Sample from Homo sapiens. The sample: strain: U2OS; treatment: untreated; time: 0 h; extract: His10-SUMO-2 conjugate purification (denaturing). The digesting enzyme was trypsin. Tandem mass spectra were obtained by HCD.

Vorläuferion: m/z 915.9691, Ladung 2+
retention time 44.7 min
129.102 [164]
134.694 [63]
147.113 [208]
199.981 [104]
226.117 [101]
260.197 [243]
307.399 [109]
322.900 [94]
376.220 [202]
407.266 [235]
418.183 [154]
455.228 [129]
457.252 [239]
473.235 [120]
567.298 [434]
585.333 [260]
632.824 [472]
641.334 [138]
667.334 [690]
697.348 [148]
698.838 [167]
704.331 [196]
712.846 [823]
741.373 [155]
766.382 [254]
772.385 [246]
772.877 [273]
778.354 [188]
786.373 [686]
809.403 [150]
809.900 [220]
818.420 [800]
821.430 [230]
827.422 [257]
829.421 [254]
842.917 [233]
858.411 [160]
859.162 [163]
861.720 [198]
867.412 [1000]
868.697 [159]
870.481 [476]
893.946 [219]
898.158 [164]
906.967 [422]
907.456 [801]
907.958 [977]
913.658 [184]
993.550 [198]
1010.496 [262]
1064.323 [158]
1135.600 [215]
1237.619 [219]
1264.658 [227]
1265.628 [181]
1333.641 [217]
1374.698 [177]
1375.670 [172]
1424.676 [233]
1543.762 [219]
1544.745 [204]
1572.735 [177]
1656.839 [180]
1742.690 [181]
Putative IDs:
1. NSVRHNLSLNEC[Carbamidomethyl]FIK (high, 99%)
Mods: carbamidomethylation on C12; Elemental formula: C78H127N25O24S; Theoretical neutral mass: 1829.9207 Da; Precursor neutral mass: 1829.924 Da
Annotated peaks: y1-18 at 129.10, y1 at 147.11, y2 at 260.20, y3 at 407.27, b4 at 457.25, y4 at 567.30, b11^2+ at 632.82, b12-17^2+ at 704.33, b12^2+ at 712.85, b13^2+ at 786.37, b7 at 821.43, b14^2+ at 842.92, prec-18^2+ at 906.97, prec-17^2+ at 907.46, prec-17^2+ M+1 at 907.96, y8 at 1010.50, b10 at 1135.60, y10 at 1237.62, b11 at 1264.66, y11 at 1374.70, b12 at 1424.68